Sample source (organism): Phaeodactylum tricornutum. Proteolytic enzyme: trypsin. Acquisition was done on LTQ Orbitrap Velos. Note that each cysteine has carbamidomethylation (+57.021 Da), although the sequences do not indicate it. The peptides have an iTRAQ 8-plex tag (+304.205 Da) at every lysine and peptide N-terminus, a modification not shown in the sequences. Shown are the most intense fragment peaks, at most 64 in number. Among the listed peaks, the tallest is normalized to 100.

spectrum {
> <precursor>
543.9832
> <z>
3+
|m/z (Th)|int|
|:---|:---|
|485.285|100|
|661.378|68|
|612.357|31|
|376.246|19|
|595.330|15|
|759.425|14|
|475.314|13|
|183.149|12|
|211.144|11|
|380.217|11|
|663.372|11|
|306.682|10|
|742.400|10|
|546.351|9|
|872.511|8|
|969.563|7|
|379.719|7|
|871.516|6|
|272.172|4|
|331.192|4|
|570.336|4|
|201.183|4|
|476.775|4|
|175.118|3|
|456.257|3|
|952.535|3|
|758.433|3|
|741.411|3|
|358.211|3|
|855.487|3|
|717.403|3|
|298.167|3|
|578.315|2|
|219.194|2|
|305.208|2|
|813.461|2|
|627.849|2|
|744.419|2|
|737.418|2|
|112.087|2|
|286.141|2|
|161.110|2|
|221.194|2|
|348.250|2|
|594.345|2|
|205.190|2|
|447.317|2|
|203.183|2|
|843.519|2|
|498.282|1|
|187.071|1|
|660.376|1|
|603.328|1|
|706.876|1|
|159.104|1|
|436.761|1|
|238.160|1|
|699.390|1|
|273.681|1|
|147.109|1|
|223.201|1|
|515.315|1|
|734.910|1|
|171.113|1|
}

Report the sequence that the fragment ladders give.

The precursor ion (m/z 543.9832, charge 3+) has a neutral mass of 1628.928 Da.

y ions, from the C-terminus, starting at water plus a proton (19.018):
y1 175.118: +156.100 = R
y2 272.172: +97.054 = P
y ion 612.357: +340.185 = residues left unassigned
y ion 759.425: +147.068 = F
y ion 872.511: +113.086 = L/I
y ion 969.563: +97.052 = P
Last y ion to MH+: 660.37 = residues left unassigned

Take a proton (1.007) as the start and read the b series from the N-terminus:
b1 376.246: +375.239 = A with the terminal +304.21
b2 475.314: +99.068 = V
b3 546.351: +71.037 = A
b4 661.378: +115.027 = D
b5 758.433: +97.055 = P
b6 871.516: +113.083 = L/I

The steps fix AVADPLF<340.185>PR, where a mass stands for residues that they leave open. Each L may be isoleucine.

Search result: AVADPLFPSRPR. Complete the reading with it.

PSR accounts for the 340.185 gap (calc. 340.186).
Whole peptide: calculated 1628.931 Da, measured 1628.928.

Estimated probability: 0.99
Fragment assignments: y1 175.118 | y2 272.172 | y5 612.357 | y5^2+ 306.682 | y6 759.425 | y6^2+ 380.217 | y7 872.511 | y7^2+ 436.761 | y8 969.563 | y8^2+ 485.285 | y10^2+ 578.315 | y11^2+ 627.849 | b1 376.246 | b2 475.314 | b3 546.351 | b4 661.378 | b5 758.433 | b6 871.516 | y4-NH3 498.282 | y5-H2O 594.345 | y5-NH3 595.330 | y5-NH3^2+ 298.167 | y6-H2O 741.411 | y6-NH3 742.400 | y7-NH3 855.487 | y8-NH3 952.535 | y8-NH3^2+ 476.775 | a1 348.250 | a2 447.317 | a6 843.519 | internal-VA 171.113 | internal-PL-CO 183.149 | internal-AD 187.071 | internal-PL 211.144 | internal-VAD 286.141 | internal-PLF 358.211 | imm. R-NH3 112.087